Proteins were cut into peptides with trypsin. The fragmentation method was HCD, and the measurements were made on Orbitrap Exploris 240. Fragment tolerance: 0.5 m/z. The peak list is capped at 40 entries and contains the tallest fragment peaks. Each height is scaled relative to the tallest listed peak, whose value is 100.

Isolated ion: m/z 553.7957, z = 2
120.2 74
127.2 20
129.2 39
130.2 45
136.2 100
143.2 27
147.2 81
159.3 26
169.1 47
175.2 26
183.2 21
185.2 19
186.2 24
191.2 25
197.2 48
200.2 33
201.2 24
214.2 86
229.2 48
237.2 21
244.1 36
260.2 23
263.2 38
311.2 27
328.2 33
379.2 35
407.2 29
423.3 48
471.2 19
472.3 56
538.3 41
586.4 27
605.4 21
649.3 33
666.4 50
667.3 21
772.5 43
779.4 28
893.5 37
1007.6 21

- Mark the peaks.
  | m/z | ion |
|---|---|
| 147.2 | y_1 +K |
| 260.2 | y_2 +I |
| 423.3 | y_3 +Y |
| 538.3 | y_4 +D |
| 666.4 | y_5 +Q |
| 779.4 | y_6 +I |
| 893.5 | y_7 +N |
| 1007.6 | y_8 +N |
| 214.2 | b_2 +VN |
| 328.2 | b_3 +N |
| 129.2 | y_1-H2O |
| 197.2 | b_2-NH3 |
| 311.2 | b_3-NH3 |
| 186.2 | a_2 |
| 136.2 | immonium Y |

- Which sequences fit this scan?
  VNNIQDYIK (prob. 99%)

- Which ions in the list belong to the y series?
  y1, y2, y3, y4, y5, y6, y7 and y8.

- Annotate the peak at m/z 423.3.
  The signal at m/z 423.3 corresponds to y_3, namely the last 3 residues (YIK), charge 1+.

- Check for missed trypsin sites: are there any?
  No.